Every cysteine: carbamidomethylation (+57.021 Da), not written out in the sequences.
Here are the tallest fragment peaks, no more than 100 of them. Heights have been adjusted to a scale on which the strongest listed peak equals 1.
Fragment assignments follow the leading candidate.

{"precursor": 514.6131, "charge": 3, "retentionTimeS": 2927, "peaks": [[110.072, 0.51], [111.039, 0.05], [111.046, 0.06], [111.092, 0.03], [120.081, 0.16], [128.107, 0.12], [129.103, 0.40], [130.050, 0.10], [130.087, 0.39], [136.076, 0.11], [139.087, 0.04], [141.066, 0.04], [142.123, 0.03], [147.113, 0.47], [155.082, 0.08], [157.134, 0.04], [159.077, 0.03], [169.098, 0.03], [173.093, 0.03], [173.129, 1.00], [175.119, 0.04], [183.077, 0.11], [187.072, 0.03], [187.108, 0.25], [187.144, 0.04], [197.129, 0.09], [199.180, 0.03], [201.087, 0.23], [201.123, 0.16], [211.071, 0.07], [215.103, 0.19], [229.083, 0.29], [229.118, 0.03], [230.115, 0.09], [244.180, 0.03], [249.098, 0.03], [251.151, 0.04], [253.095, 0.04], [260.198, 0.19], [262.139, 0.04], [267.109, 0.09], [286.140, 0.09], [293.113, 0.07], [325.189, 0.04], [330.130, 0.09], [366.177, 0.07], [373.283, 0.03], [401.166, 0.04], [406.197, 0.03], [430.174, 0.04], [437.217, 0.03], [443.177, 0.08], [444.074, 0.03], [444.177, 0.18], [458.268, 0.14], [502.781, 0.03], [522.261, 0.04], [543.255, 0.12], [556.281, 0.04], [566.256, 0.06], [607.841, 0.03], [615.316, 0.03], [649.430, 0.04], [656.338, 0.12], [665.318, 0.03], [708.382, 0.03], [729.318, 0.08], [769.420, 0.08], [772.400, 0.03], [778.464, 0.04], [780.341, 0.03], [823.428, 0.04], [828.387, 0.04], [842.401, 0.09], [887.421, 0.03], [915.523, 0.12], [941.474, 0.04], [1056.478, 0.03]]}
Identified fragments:
| m/z | ion |
|---|---|
| 110.072 | imm. H |
| 129.103 | y1-H2O |
| 130.087 | y1-NH3 |
| 136.076 | imm. Y |
| 147.113 | y1 |
| 187.144 | y3^2 |
| 201.087 | a2 |
| 211.071 | b2-H2O |
| 229.083 | b2 |
| 260.198 | y2 |
| 286.140 | internal VDA |
| 330.130 | internal DVD |
| 373.283 | y3 |
| 401.166 | internal DVDA |
| 406.197 | internal EYL |
| 430.174 | internal HEY |
| 437.217 | internal DAIH |
| 443.177 | b4 |
| 458.268 | y7^2 |
| 543.255 | internal IHEY |
| 607.841 | y10^2 |
| 649.430 | y5 |
| 778.464 | y6 |
| 915.523 | y7 |
| 1056.478 | b9 |
First choice: [Acetyl]-ADVDAIHEYLLLK
Est. probability: 0.85
Formula: C71H112N16O22
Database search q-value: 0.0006
Protein match: Probable ATP-dependent RNA helicase DDX41 (DDX41, Q9UJV9)
Protein positions: 443-455
Measured neutral mass: 1540.817 Da
Stretches of unproven order: A1-D2, A5-I6

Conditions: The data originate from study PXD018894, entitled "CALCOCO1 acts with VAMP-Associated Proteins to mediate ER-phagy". Material from Homo sapiens was analysed. The sample: strain: Flp-In T-REx HEK293; material: cell lysate; genotype: stable expression of EGFP-CALCOCO1; treatment: bait: EGFP-CALCOCO1; extract: GFP immunoprecipitate. Digest: trypsin. The instrument in this experiment was Q Exactive; ions were fragmented by HCD.